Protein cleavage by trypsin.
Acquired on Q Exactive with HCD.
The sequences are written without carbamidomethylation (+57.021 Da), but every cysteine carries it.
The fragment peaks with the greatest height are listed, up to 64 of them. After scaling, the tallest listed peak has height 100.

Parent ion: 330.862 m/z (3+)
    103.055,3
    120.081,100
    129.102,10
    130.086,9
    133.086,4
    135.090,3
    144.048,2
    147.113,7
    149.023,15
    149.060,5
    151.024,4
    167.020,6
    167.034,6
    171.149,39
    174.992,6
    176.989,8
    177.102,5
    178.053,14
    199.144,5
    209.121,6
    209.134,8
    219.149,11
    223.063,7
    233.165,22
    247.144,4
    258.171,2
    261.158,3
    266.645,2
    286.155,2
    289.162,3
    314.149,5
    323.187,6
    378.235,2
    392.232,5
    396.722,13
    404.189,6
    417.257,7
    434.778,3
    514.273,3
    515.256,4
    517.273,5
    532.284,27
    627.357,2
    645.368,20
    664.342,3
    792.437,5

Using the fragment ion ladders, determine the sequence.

The precursor, m/z 330.862 with charge state 3+, has neutral mass 989.564 Da.

y ladder as read from the C-terminus, with water plus a proton (19.018) as the base:
y1 147.113: +128.095 = K
y? 261.158: +114.045 = possibly N, or G + G
y? 417.257: +156.099 = R
y? 532.284: +115.027 = D
y? 645.368: +113.084 = L/I
y? 792.437: +147.069 = F
Intact peptide (MH+) less the final y ion: 198.13 = possibly V + V

These singly charged ions give only part of the sequence: (198.13 Da)FLDR(114.045 Da)K. Read L as L or I.

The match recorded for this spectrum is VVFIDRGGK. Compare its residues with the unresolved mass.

198.13: VV, 198.137 by calculation
114.045: GG, 114.043 by calculation
Whole peptide: calculated 989.566 Da, measured 989.564.

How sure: 99%
Fragment ions: 120.081 -> imm. F | 129.102 -> y1-H2O | 130.086 -> y1-NH3 | 147.113 -> y1 | 171.149 -> a2 | 199.144 -> b2 | 209.134 -> y4^2 | 219.149 -> int(VF-CO) | 247.144 -> int(VF) | 261.158 -> y3 | 266.645 -> y5^2 | 323.187 -> y6^2 | 396.722 -> y7^2 | 417.257 -> y4 | 514.273 -> y5-H2O | 515.256 -> y5-NH3 | 532.284 -> y5 | 627.357 -> y6-H2O | 645.368 -> y6 | 792.437 -> y7